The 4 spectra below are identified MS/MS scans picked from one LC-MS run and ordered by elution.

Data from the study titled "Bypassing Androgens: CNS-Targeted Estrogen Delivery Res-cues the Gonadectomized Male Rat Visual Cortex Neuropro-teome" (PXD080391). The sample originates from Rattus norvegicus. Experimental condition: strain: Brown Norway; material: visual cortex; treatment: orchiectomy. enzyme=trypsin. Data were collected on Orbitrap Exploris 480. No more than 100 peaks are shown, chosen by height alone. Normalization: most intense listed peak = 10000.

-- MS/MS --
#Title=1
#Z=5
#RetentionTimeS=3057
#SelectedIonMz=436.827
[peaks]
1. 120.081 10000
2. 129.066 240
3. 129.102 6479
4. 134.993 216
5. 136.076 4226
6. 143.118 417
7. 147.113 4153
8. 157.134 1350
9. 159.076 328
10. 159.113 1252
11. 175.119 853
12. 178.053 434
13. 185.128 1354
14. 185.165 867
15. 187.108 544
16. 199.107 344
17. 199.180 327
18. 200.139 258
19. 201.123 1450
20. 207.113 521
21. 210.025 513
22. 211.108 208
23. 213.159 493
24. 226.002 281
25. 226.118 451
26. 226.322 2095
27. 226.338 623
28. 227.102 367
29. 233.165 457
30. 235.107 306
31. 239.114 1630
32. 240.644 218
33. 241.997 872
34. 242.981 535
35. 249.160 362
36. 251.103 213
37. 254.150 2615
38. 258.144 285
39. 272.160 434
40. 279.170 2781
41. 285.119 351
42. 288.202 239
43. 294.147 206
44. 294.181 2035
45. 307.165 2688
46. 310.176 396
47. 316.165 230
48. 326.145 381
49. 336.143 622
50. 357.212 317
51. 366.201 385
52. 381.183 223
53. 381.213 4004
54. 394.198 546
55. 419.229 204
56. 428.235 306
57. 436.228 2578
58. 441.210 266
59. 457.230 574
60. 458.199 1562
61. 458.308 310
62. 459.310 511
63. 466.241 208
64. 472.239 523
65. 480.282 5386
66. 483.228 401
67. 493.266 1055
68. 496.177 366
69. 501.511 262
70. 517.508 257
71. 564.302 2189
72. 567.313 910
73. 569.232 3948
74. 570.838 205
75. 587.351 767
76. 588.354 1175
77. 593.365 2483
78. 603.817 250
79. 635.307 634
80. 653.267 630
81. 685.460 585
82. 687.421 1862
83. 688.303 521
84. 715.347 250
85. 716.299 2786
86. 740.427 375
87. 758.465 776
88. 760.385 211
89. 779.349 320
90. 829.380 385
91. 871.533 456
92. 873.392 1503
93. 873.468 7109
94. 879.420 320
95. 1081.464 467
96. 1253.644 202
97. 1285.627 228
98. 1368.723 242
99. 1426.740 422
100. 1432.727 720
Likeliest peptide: LYDKIDPEKLSVNSHFM(+15.99)K, 0.90
Formula: C98H154N24O30S
Order not shown by the fragments: L1-D6, P7-E8, K9-L10, S11-V12, N13-H15
Explained peaks: immonium F at 120.081; y1-H2O at 129.102; immonium Y at 136.076; y1 at 147.113; a2 at 249.160; y2 at 294.147; y3 at 441.210; y8 2+ at 483.228; y10 2+ at 603.817; y6-CH4SO at 715.347; y6 at 779.349; y12-CH4SO at 1368.723; y12 at 1432.727
Probable co-eluting peptide: THSDQFLVSFK (3+), giving b2 at 239.114; y2 at 294.181; b3 at 326.145; y3 at 381.213; y4 at 480.282; b5 at 569.232; y5 at 593.365; b6 at 716.299; b7 at 829.380

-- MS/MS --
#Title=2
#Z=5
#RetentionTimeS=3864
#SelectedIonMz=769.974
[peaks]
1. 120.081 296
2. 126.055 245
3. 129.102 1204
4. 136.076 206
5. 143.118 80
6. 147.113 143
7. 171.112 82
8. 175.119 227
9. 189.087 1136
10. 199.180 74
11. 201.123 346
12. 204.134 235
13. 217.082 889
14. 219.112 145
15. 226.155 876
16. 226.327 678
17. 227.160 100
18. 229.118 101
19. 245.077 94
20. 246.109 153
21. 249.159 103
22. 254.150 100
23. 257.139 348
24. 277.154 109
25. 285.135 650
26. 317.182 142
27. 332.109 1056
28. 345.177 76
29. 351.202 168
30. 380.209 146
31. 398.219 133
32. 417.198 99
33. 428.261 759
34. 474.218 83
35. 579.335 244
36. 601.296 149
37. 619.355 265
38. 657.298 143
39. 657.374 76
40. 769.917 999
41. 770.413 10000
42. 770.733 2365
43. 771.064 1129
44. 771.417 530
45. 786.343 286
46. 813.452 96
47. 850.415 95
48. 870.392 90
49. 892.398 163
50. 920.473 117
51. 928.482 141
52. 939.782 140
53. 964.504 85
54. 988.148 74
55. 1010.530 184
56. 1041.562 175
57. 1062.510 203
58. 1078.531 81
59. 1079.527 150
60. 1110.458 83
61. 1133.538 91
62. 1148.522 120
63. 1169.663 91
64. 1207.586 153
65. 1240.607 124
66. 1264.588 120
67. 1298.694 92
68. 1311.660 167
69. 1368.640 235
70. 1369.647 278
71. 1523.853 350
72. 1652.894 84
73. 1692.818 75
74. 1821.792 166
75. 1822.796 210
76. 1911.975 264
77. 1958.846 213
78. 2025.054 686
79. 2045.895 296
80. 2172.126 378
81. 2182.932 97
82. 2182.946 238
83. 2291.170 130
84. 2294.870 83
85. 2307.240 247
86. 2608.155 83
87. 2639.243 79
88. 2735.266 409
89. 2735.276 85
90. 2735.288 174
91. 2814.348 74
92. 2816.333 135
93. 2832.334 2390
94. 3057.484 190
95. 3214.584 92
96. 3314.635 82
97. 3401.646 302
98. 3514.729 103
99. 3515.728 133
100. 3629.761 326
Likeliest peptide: SEDLSTGVPKPPAASILHSHSYSDEFGPSGTDFTRR, 0.99
Formula: C167H253N47O58
Order not shown by the fragments: S1-E2, T6-V8, P9-K10, P12-I16, S21-D24, F26-D32, F33-R35
Explained peaks: immonium F at 120.081; immonium Y at 136.076; y1 at 175.119; a2 at 189.087; internal LS at 201.123; b2 at 217.082; internal PK at 226.155; internal PK M+1 at 227.160; internal DL at 229.118; internal ED at 245.077; internal STG at 246.109; internal GVP at 254.150; b3 at 332.109; internal STGV at 345.177; internal DLST at 417.198; y4 at 579.335; y20 2+ at 1148.522; y11 at 1240.607; b26-NH3 2+ at 1368.640; y12 at 1369.647; y32-NH3 2+ at 1692.818; y16 at 1821.792; y16 M+1 at 1822.796; y17 at 1958.846; b20 at 2025.054; y18 at 2045.895; y19 at 2182.946; y25 at 2735.276; b26-H2O at 2735.288; y26 at 2832.334; y28 at 3057.484; y31 at 3314.635; y32 at 3401.646; y33 at 3514.729; y33 M+1 at 3515.728; y34 at 3629.761
Probable co-eluting peptide: HFISGDEPKEKLDLVSYFGK (3+), giving y1 at 147.113; y2 at 204.134; b2 at 285.135; y3 at 351.202; b3 at 398.219; y5 at 601.296; b6 at 657.298; b7 at 786.343; y7 at 813.452; y8 at 928.482; y9 at 1041.562; y10 at 1169.663; y11 at 1298.694; y13 at 1523.853; y14 at 1652.894; y17 at 1911.975; y19 at 2172.126

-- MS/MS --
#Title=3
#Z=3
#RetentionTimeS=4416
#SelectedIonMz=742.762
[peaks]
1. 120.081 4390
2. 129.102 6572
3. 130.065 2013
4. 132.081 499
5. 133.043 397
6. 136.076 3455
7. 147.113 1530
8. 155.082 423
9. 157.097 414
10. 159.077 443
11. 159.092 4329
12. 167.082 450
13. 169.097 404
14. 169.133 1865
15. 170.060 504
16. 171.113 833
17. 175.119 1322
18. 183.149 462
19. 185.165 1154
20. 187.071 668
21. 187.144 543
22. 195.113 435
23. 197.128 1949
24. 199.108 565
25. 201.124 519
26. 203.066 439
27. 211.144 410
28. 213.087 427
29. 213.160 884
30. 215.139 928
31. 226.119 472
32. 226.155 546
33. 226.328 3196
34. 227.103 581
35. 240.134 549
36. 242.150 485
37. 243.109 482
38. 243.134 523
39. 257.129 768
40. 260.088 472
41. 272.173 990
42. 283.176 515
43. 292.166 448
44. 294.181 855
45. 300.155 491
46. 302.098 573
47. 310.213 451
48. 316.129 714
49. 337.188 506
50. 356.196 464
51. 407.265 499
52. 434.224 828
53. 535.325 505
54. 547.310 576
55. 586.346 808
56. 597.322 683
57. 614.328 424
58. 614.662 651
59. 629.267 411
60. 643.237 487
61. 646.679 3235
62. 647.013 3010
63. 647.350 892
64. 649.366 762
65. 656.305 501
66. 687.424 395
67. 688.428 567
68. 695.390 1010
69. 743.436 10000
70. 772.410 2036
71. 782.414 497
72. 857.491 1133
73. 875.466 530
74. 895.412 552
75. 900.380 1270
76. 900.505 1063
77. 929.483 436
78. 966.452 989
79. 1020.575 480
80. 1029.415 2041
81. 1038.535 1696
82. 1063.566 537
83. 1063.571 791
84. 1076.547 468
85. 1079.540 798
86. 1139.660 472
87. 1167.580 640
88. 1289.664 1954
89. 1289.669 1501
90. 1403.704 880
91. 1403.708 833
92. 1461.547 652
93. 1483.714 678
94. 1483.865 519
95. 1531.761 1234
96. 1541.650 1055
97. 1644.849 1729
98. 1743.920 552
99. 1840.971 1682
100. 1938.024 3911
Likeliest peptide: LTIQGLKDFAPGKPLNC(+57.02)IIK, 0.90
Formula: C102H172N26O27S
Order not shown by the fragments: L1-T2, I3-A10, P11-K13, P14-C17
Explained peaks: immonium F at 120.081; y1-H2O at 129.102; immonium C(cam) at 133.043; y1 at 147.113; y3 2+ at 187.144; b2-H2O at 197.128; b2 at 215.139; b3-H2O at 310.213; y7 at 857.491; y10 at 1139.660

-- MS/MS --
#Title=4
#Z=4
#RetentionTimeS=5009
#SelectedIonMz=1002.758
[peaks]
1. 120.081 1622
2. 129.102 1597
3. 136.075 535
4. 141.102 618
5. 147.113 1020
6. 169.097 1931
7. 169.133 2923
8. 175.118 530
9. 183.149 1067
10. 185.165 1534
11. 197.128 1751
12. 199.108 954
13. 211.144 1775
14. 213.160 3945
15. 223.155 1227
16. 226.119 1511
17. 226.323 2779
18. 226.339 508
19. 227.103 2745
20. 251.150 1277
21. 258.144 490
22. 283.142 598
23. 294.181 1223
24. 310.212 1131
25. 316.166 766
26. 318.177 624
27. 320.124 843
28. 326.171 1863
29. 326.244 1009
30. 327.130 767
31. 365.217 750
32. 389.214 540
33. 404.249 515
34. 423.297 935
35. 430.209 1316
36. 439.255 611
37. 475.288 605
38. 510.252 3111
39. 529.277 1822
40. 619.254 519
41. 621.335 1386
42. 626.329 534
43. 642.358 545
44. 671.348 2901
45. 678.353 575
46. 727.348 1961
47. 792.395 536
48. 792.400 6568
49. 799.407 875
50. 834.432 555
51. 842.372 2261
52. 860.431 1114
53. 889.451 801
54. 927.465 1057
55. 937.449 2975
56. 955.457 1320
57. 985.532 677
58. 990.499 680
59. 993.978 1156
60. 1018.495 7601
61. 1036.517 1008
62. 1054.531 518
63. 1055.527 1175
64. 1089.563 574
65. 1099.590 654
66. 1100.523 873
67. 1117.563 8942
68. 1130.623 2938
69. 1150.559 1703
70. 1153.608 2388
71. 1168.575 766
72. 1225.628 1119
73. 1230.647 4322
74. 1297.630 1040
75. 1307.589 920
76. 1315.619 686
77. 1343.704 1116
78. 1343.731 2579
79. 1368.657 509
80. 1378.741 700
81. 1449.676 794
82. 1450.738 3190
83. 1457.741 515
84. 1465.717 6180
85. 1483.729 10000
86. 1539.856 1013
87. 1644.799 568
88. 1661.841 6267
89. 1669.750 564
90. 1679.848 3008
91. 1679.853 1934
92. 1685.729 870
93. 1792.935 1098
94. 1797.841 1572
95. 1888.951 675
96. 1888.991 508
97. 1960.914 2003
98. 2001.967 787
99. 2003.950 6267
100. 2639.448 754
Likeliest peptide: KLPENFMPPVPITSPIMNPGGDPQPQGLQQQPSASGPR, 0.90
Formula: C176H279N49O54S2
Order not shown by the fragments: K1-M7, P11-N18, P19-Q24, P25-Q26, G27-L28, P32-P37
Explained peaks: immonium F at 120.081; y1 at 175.118; y7 at 671.348; y8 at 799.407; b7 at 860.431; y9 at 927.465; b9-H2O at 1036.517; b9 at 1054.531; y10 at 1055.527; b10 at 1153.608; y12 at 1225.628; y14 at 1450.738; y20 at 2001.967